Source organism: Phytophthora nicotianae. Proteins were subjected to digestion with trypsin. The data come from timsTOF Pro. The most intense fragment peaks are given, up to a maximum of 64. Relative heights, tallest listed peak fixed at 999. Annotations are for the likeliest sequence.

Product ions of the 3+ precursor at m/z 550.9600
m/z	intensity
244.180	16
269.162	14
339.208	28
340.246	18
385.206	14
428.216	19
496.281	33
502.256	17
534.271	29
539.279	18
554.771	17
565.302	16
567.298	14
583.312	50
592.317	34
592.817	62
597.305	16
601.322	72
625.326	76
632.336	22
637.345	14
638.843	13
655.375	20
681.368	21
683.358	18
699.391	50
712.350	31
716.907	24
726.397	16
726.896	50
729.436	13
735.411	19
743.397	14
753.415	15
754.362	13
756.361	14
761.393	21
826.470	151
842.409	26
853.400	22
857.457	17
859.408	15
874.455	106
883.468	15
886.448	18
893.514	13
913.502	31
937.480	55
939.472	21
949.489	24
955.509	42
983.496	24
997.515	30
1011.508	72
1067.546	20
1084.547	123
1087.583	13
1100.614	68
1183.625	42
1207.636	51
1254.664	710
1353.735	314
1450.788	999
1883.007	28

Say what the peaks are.
| m/z | ion |
|---|---|
| 502.256 | y4+ |
| 601.322 | y5+ |
| 826.470 | y7+ |
| 955.509 | y8+ |
| 1183.625 | y10+ |
| 592.317 | y10++ |
| 1254.664 | y11+ |
| 1353.735 | y12+ |
| 1450.788 | y13+ |
| 583.312 | y5-H2O+ |
| 534.271 | y9-NH3++ |
| 496.281 | int. PVAVE |
| 625.326 | int. PVAVEE |

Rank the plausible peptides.
AEPVAVEEPKVEEPK
Confidence: very strong, 99%
Lower-ranked matches: -